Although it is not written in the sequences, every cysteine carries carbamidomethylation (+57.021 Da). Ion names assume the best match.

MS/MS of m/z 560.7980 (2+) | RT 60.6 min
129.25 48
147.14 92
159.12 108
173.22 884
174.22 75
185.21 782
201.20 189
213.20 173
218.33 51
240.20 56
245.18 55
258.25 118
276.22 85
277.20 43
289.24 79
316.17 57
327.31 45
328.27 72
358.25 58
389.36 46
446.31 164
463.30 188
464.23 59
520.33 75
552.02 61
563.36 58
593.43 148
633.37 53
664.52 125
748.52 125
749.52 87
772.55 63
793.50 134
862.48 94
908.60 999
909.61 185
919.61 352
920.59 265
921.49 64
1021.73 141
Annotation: 147.14 y1, 276.22 y2, 389.36 y3, 446.31 y4, 593.43 y5, 664.52 y6, 793.50 y7, 908.60 y8, 1021.73 y9, 213.20 b2, 328.27 b3, 129.25 y1-H2O, 258.25 y2-H2O, 185.21 a2, 552.02 parent-H2O++, 909.61 y8 M+1
Candidate peptides:
1. VIDEAFGIEK (prob. 0.99)
Calculated monoisotopic mass: 1119.5812 Da; Error: +0.2 ppm; Share of listed intensity explained: 51%; Bond coverage: 9 of 9; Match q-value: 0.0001; Protein's organism: Deinococcus radiodurans; Stretches of unproven order: none

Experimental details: Proteins were cut into peptides with trypsin. These are HCD spectra. Expect fragment mass errors of up to 0.5 m/z.